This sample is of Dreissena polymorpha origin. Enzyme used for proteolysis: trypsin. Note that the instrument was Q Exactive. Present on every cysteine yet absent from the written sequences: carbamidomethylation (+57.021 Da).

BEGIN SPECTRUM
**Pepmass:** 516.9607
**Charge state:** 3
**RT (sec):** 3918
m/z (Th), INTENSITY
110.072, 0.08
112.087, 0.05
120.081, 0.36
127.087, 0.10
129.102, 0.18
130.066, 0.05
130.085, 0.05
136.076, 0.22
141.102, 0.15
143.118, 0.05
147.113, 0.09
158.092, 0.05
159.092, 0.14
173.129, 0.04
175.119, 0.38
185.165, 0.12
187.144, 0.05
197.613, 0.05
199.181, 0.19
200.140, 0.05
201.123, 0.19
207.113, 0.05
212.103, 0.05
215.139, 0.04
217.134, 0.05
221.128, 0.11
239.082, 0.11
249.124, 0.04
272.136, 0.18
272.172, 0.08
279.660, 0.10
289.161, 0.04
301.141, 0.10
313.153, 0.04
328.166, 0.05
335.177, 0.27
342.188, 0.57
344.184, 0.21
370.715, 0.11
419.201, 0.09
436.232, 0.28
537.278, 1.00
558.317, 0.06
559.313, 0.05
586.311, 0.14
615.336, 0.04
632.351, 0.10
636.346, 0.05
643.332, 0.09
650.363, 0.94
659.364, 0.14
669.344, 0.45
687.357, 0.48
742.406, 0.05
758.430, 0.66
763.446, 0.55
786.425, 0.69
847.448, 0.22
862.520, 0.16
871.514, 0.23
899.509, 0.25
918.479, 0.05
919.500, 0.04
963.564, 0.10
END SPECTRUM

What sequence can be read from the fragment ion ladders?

The precursor has m/z 516.9607 and charge 3+, which gives a neutral mass of 1547.860 Da.

Series: y; read from: C-terminus; start: water plus a proton (19.018):
y1 175.119: +156.101 = R
y2 289.161: +114.042 = N
y3 436.232: +147.071 = F
y4 537.278: +101.046 = T
y5 650.363: +113.085 = L/I
y6 763.446: +113.083 = L/I
y7 862.520: +99.074 = V
y8 963.564: +101.044 = T
MH+ - last y ion: 585.30 = residues left unassigned

b series | from N-terminus | start H+ (1.007):
b? 342.188: +341.181 = residues left unassigned
b? 586.311: +244.123 = a gap, perhaps F + P, or L/I + M
b? 687.357: +101.046 = T
b? 786.425: +99.068 = V
b? 899.509: +113.084 = L/I

These singly charged ions give only part of the sequence: <gap 341.181><gap 244.123>TVLLTFNR. Leu and Ile weigh the same, so both are written L.

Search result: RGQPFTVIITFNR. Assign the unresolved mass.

341.181: RGQ, 341.181 by calculation
244.123: PF, 244.121 by calculation
Its calculated mass is 1547.857 Da, and the precursor gives 1547.860.

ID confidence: near certain
Marked peaks: y_1 at 175.12; y_2 at 289.16; y_3 at 436.23; y_4 at 537.28; y_5 at 650.36; y_6 at 763.45; y_7 at 862.52; y_8 at 963.56; b_3 at 342.19; b_5 at 586.31; b_6 at 687.36; b_6^2+ at 344.18; b_7 at 786.43; b_8 at 899.51; y_1-17 at 158.09; y_2-17 at 272.14; y_3-17 at 419.20; y_5-18 at 632.35; y_11-18^2+ at 659.36; b_6-18 at 669.34; b_6-18^2+ at 335.18; a_5 at 558.32; a_7 at 758.43; a_8 at 871.51; int TV-28 at 173.13; int IT-28 at 187.14; int TV at 201.12; int IT at 215.14; int FT-28 at 221.13; int FT at 249.12; Imm-R-17 at 112.09; Imm-F at 120.08